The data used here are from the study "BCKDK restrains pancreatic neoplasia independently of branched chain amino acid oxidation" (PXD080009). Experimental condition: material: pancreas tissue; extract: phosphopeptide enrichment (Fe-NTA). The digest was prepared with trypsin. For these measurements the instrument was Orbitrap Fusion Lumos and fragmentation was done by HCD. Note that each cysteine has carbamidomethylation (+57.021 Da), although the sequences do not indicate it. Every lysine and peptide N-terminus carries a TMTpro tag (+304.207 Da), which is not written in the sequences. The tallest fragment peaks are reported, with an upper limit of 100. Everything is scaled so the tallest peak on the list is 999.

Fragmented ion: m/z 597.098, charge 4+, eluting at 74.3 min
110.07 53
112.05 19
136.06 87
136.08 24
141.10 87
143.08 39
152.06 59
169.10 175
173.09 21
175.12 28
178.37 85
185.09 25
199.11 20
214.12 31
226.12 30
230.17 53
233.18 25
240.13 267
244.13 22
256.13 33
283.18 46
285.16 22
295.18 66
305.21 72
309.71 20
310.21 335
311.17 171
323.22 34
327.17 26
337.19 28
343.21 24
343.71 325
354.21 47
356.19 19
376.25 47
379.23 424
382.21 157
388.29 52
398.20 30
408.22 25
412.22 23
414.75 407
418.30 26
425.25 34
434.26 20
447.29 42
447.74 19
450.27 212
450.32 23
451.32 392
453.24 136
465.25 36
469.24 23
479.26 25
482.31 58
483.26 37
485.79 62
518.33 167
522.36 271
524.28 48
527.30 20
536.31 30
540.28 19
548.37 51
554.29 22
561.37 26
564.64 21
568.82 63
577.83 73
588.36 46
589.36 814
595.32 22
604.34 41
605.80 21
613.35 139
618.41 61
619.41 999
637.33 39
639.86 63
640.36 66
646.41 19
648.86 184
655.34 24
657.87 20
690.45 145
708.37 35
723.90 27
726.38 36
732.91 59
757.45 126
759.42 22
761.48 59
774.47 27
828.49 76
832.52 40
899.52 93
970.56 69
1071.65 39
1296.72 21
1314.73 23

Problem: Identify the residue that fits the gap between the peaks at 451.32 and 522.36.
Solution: Observed difference: 71.04. Matching residue: alanine (A). Residue mass: 71.04.

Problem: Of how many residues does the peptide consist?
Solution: Residue count: 22.

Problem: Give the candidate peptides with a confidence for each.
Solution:
- AAAAPAAAATTAAPAAAAAPAK	very strong, 99%

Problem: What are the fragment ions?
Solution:
- y(3), 619.41
- b(4), 589.36
- y(1), 451.32
- y(3)^2, 310.21
- y(2), 522.36
- int AAP, 240.13
- int AP, 169.10
- int AAAP, 311.17
- b(3), 518.33
- int PAAAA, 382.21
- y(4), 690.45
- int PAAAAA, 453.24
- b(6), 757.45
- b(8), 899.52
- int AP-28, 141.10
- b(7), 828.49
- cleaved tag, 305.21
- b(9), 970.56
- y(5), 761.48
- b(1), 376.25
- b(2), 447.29
- y(6), 832.52
- int AA, 143.08
- y(9), 1071.65
- int PAAAAT, 483.26
- int AAA, 214.12
- int AAT-18, 226.12
- a(4), 561.37
- b(13), 1314.73
- int AAAA, 285.16
- int AAT, 244.13
- b(13)-18, 1296.72
- int AT, 173.09

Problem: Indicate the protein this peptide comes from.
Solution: Large ribosomal subunit protein uL10 (Rplp0, P14869), residues 276 to 297.

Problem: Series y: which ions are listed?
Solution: y1, y2, y3, y4, y5, y6 and y9.

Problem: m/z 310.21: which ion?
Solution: Peak m/z 310.21 -> y(3)^2: the last 3 residues (PAK), charge 2+.

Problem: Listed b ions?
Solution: b1, b2, b3, b4, b6, b7, b8, b9 and b13.